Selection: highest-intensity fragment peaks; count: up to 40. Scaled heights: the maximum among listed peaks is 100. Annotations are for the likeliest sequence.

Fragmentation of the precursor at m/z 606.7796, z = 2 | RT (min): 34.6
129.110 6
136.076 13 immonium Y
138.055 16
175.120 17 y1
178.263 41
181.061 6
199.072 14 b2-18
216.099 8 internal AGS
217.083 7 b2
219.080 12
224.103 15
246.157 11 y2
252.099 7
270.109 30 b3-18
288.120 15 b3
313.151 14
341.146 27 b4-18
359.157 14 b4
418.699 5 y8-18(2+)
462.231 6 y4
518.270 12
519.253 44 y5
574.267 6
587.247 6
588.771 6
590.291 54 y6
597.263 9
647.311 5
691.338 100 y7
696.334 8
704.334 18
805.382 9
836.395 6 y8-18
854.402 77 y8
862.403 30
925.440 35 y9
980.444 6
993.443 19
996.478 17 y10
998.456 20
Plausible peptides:
#1 ESAAYTAGSEAR | confident
PTMs: none
Mass error: +2.3 ppm
Share of listed intensity explained: 65%
Taxon: Rhizobium etli
Precursor neutral mass: 1211.545 Da
Residues the ladder does not order: E1-S2, S9-E10
Further peaks fit a co-eluting peptide: AM[Oxidation]MGTGEASGAGR, 2+, precursor 606.26. Ions: 219.080 is b2, 518.270 is y6, 647.311 is y7, 704.334 is y8, 805.382 is y9, 862.403 is y10, 993.443 is y11

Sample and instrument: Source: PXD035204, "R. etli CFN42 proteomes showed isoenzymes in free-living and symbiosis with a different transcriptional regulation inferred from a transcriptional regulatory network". The origin of the sample is Rhizobium etli CFN 42. Digested with trypsin. The instrument in this experiment was LTQ; ions were fragmented by HCD.